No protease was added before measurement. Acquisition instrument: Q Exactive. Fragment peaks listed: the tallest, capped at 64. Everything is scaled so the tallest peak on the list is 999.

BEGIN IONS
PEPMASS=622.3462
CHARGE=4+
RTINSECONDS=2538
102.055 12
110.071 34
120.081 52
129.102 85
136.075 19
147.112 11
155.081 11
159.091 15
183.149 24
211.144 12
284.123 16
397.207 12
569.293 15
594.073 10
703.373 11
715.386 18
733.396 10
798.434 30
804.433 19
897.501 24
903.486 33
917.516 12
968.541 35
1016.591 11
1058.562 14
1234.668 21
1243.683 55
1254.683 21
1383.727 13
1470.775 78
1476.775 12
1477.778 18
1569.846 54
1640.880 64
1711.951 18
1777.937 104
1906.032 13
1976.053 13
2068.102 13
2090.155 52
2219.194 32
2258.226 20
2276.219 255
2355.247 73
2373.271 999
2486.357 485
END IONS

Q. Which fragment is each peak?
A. imm E (102.055), imm H (110.071), y1-H2O (129.102), imm Y (136.075), y1 (147.112), PG internal (155.081), a2 (183.149), b2 (211.144), PGE internal (284.123), b4 (397.207), y5 (569.293), y23 4+ (594.073), y7 (798.434), y8 (897.501), b9 (917.516), y9 (968.541), b10 (1016.591), precursor 2+ (1243.683), y14 (1470.775), y15 (1569.846), y16 (1640.880), y17 (1777.937), y18 (1906.032), y20 (2090.155), y21 (2219.194), y22-H2O (2258.226), y22 (2276.219), y23-H2O (2355.247), y23 (2373.271), precursor (2486.357)

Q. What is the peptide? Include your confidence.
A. LPGELAKHAVSEGTKAVTKYTSAK (firm)